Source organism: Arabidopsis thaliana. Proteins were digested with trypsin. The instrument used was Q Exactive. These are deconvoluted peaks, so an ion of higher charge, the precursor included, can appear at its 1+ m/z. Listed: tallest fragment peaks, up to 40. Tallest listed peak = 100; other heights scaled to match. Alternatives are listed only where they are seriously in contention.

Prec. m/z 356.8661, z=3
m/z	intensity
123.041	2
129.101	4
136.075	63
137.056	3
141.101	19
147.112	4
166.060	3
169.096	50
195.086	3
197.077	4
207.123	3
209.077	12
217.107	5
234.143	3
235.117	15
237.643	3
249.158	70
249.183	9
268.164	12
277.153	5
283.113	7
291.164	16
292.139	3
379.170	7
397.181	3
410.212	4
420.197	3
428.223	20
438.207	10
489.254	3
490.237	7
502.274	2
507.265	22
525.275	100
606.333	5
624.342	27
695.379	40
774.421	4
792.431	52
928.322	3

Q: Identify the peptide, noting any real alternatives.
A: YIPAVPHGSK [very high]

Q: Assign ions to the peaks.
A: 129.10 (y1-18) | 136.08 (Y immonium) | 141.10 (internal PA-28) | 147.11 (y1) | 169.10 (internal PA) | 195.09 (internal HG) | 207.12 (internal PH-28) | 234.14 (y2) | 235.12 (internal PH) | 249.16 (a2) | 268.16 (internal PAV) | 277.15 (b2) | 291.16 (y3) | 292.14 (internal PHG) | 379.17 (internal PHGS) | 410.21 (y4-18) | 428.22 (y4) | 502.27 (internal PAVPH) | 507.27 (y5-18) | 525.28 (y5) | 606.33 (y6-18) | 624.34 (y6) | 695.38 (y7) | 774.42 (y8-18) | 792.43 (y8)